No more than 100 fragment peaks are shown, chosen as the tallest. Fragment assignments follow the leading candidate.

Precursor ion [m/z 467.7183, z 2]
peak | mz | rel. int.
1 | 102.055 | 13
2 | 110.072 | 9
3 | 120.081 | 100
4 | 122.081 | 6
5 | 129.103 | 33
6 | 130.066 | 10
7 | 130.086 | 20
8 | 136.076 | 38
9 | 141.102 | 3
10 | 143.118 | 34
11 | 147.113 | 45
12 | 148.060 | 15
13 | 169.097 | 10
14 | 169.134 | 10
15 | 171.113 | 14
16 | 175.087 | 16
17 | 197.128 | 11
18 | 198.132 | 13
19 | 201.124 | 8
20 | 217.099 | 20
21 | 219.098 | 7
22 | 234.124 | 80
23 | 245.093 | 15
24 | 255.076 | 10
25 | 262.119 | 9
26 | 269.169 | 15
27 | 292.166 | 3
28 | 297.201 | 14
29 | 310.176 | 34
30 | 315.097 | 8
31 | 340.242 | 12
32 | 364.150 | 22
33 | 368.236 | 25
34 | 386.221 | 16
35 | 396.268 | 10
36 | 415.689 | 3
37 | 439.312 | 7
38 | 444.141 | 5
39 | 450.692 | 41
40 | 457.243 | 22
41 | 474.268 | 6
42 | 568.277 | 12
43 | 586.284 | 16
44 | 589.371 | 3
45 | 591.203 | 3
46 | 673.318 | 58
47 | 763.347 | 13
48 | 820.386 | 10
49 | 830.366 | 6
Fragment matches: 147.11 = y1, 310.18 = y2, 457.24 = y3, 586.28 = y4, 673.32 = y5, 820.39 = y6, 262.12 = b2, 129.10 = y1-H2O, 130.09 = y1-NH3, 292.17 = y2-H2O, 568.28 = y4-H2O, 245.09 = b2-NH3, 234.12 = a2, 364.15 = int(FSE), 102.06 = Imm-E, 120.08 = Imm-F, 136.08 = Imm-Y
Sequences that fit:
1. NFSEFYK (99%)
Molecular formula: C45H59N9O13; Calculated monoisotopic mass: 933.4232 Da; Precursor error: -1.3 ppm; Backbone bonds with an ion: 6 of 6; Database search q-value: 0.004; Neutral mass: 933.422 Da; Peptide ends: one end was not made by the enzyme

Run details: The sample under study is from Mus musculus. Protease for the digest: trypsin. The mass spectrometer used for acquisition was Q Exactive.